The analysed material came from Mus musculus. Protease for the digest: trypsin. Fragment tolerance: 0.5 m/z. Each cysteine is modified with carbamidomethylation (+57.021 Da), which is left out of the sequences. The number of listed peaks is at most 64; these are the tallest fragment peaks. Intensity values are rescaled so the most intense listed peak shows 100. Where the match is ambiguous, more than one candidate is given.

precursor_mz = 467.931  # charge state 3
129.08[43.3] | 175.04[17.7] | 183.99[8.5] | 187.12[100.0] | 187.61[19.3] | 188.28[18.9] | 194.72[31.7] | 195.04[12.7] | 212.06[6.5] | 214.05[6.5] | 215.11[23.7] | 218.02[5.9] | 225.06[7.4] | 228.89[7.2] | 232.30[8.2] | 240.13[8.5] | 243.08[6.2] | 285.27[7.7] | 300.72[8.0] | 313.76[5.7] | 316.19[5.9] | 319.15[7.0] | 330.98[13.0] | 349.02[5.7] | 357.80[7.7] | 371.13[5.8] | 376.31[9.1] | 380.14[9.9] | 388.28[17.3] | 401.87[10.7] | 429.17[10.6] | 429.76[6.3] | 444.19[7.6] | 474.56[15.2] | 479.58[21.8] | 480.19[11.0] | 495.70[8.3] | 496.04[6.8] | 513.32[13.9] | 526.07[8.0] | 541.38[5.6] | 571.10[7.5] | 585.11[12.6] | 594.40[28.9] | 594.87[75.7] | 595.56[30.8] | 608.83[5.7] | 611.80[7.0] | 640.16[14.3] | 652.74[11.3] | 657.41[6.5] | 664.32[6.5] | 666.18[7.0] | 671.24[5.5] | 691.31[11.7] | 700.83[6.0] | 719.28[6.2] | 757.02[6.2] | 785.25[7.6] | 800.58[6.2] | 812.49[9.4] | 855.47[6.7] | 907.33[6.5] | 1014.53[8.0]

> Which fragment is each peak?
175.04 → y1
330.98 → y2
388.28 → y3
194.72 → y3^2
300.72 → y5^2
657.41 → y6
380.14 → y7^2
429.17 → y8^2
479.58 → y9^2
594.40 → y11^2
215.11 → b2
316.19 → b3
444.19 → b4
401.87 → b8^2
1014.53 → b10
187.12 → a2

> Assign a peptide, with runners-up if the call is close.
1. TITKTVTGPDGRR (prob. 99%)

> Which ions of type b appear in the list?
b2, b3, b4, b8 and b10.

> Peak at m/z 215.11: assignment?
Ion b2 is the peak at m/z 215.11: the first 2 residues (TI), charge 1+.

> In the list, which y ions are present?
y1, y2, y3, y5, y6, y7, y8, y9 and y11.

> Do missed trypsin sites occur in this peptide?
No cut occurred after K4 and R12, so the count is 2.